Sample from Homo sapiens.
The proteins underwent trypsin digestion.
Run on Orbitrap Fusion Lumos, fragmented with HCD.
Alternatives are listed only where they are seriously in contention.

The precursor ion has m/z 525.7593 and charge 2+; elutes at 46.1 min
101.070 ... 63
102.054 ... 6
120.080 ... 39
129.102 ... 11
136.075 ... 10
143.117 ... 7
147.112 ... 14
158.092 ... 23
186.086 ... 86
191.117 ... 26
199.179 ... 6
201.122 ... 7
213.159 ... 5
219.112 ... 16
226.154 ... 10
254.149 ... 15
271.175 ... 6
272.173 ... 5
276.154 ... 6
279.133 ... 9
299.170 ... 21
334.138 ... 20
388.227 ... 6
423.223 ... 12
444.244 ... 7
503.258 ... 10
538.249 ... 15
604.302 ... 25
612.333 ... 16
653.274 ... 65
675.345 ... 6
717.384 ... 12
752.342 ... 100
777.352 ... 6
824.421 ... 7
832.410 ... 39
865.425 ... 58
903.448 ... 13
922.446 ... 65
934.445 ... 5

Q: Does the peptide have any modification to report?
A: Yes, it is modified: carbamidomethylation on the N-terminus.

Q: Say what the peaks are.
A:
  101.070 a1
  102.054 Imm-E
  120.080 Imm-F
  129.102 y1-18
  147.112 y1
  158.092 a2
  186.086 b2
  213.159 int LV
  271.175 a3
  276.154 y2
  299.170 b3
  423.223 y3
  538.249 y4
  653.274 y5
  752.342 y6
  865.425 y7
  922.446 y8

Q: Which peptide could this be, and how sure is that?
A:
- [Carbamidomethyl]-AGLVDDFEK [highly likely, 85%]

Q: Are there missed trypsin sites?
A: Missed sites: 0.

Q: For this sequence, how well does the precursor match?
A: The calculated m/z equals 525.7587; accordingly, the error equals +1.1 ppm.

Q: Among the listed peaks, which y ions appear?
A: y1, y2, y3, y4, y5, y6, y7 and y8.

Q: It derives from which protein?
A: ATP synthase peripheral stalk subunit d, mitochondrial (ATP5PD, O75947), residues 64 to 72.